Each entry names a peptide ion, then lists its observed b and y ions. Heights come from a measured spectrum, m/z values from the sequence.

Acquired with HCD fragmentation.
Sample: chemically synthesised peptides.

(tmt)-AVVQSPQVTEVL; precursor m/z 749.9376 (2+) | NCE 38
• 132.1019=4 = y1
• 231.1703=10 = y2
• 301.2073=10 = b1
• 400.2757=26 = b2
• 499.3441=34 = b3
• 627.4027=61 = b4
• 714.4348=100 = b5
• 811.4875=1 = b6
• 939.5461=29 = b7
• 1038.6145=4 = b8
• 1268.7048=2 = b10

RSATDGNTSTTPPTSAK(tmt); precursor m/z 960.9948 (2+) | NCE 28
• 376.2757=19 = y1
• 447.3128=6 = y2
• 531.2521=44 = b5
• 534.3448=7 = y3
• 588.2736=4 = b6
• 702.3165=6 = b7
• 732.4453=6 = y5
• 803.3642=7 = b8
• 829.4981=100 = y6
• 930.5458=12 = y7
• 991.4439=13 = b10
• 1031.5934=6 = y8
• 1092.4916=52 = b11
• 1118.6255=12 = y9
• 1219.6731=5 = y10
• 1390.7375=24 = y12
• 1545.7140=5 = b16

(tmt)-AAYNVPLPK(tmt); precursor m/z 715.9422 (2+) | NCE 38
• 301.2073=19 = b1
• 372.2444=23 = b2
• 376.2757=12 = y1
• 473.3285=100 = y2
• 535.3077=17 = b3
• 586.4125=5 = y3
• 649.3507=60 = b4
• 683.4653=48 = y4
• 748.4191=37 = b5
• 782.5338=5 = y5
• 845.4719=3 = b6
• 896.5767=3 = y6
• 958.5559=9 = b7
• 1059.6400=2 = y7
• 1130.6771=1 = y8

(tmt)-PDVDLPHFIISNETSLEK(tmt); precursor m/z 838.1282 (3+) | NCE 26
• 376.2757=26 = y1
• 442.2499=9 = b2
• 502.2741=74 = b7++
• 505.3183=26 = y2
• 575.8083=94 = b8++
• 618.4024=13 = y3
• 632.3504=100 = b9++
• 656.3453=24 = b4
• 688.8924=61 = b10++
• 705.4344=25 = y4
• 732.4084=18 = b11++
• 769.4293=20 = b5
• 789.4299=8 = b12++
• 806.4821=43 = y5
• 823.9512=2 = y12++
• 853.9512=46 = b13++
• 866.4821=4 = b6
• 872.4776=6 = y13++
• 904.4750=16 = b14++
• 929.0196=7 = y14++
• 935.5247=15 = y6
• 947.9910=8 = b15++
• 1003.5410=6 = b7
• 1004.5331=9 = b16++
• 1036.0673=5 = y16++
• 1049.5676=19 = y7
• 1069.0543=8 = b17++
• 1136.5996=37 = y8
• 1249.6837=22 = y9
• 1263.6935=3 = b9
• 1362.7678=8 = y10
• 1509.8362=2 = y11

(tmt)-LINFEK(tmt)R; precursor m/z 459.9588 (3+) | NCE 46
• 175.1190=63 = y1
• 266.6920=24 = y2++
• 331.2133=1 = y3++
• 343.2543=100 = b1
• 404.7476=2 = y4++
• 456.3383=46 = b2
• 461.7690=3 = y5++
• 518.3110=5 = y6++
• 532.3768=5 = y2
• 570.3813=51 = b3
• 602.3787=2 = b6++
• 661.4194=1 = y3
• 717.4497=8 = b4
• 808.4879=1 = y4
• 846.4922=7 = b5
• 922.5308=5 = y5
• 1035.6149=3 = y6

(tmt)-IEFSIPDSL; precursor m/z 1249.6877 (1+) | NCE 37
• 219.1339=1 = y2
• 343.2543=31 = b1
• 431.2137=6 = y4
• 472.2969=69 = b2
• 619.3653=59 = b3
• 706.3973=100 = b4
• 819.4814=10 = b5
• 1031.5610=3 = b7

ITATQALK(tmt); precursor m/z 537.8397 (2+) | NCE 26
• 215.1390=16 = b2
• 344.7314=18 = y4++
• 376.2757=84 = y1
• 387.2238=15 = b4
• 395.2552=15 = y5++
• 430.7738=14 = y6++
• 489.3598=78 = y2
• 515.2824=16 = b5
• 560.3969=100 = y3
• 586.3195=9 = b6
• 688.4555=47 = y4
• 789.5032=28 = y5
• 860.5403=29 = y6